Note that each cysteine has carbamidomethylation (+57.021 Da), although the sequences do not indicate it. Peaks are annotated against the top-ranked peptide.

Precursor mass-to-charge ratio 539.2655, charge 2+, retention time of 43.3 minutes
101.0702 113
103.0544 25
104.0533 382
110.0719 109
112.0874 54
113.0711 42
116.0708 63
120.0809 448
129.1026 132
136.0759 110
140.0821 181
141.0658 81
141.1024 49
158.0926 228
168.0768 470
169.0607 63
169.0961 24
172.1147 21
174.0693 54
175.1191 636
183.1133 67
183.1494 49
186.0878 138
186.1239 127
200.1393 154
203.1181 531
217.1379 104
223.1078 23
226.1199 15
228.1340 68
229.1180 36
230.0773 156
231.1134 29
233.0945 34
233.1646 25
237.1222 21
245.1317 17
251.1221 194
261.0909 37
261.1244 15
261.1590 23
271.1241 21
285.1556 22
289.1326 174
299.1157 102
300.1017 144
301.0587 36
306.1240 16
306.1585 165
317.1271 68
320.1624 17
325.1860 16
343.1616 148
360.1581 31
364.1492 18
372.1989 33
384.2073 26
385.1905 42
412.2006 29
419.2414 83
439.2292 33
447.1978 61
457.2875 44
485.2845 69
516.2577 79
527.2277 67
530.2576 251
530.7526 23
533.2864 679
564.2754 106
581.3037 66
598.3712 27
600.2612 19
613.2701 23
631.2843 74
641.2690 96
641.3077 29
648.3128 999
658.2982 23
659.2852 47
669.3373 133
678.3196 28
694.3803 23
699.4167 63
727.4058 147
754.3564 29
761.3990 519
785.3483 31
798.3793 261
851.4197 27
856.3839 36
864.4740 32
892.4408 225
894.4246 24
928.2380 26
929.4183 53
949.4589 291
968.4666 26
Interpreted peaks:
a1: 101.0702
imm M: 104.0533
imm R-NH3: 112.0874
a2: 158.0926
b2-H2O: 168.0768
b2-NH3: 169.0607
y1: 175.1191
b2: 186.0878
internal NI-CO: 200.1393
internal MI-CO: 217.1379
internal NI: 228.1340
internal ID: 229.1180
internal DN: 230.0773
internal MI: 245.1317
a3: 289.1326
b3-H2O: 299.1157
b3-NH3: 300.1017
y2: 306.1585
b3: 317.1271
internal IDN: 343.1616
internal MID: 360.1581
y6-H2O(2+): 372.1989
b4-H2O: 412.2006
y3: 419.2414
y4-NH3: 516.2577
b5-H2O: 527.2277
precursor-H2O(2+): 530.2576
precursor-NH3(2+): 530.7526
y4: 533.2864
y5-NH3: 631.2843
b6-H2O: 641.2690
y5: 648.3128
b6: 659.2852
b7-H2O: 754.3564
y6: 761.3990
y7: 892.4408
y8: 949.4589
Hits: {"QGMIDNIMR": "99%"}
Modified residues: none
Molecular formula: C43H76N14O14S2
Calculated mass: 1076.5107 Da
Mass error: +5.3 ppm
Explained intensity: 63%
Bonds covered: 8 of 8
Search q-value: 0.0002
Protein: HEAT repeat domain-containing protein (TPE_2203, S5ZPW6)
Residues: 191-199
Measured neutral mass: 1076.516 Da

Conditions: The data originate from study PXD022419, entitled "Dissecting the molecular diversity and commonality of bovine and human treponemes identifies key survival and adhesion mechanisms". Recorded for this sample: organism: Treponema pedis; material: cell pellet. Protein digestion was performed with trypsin. Data were collected on Q Exactive.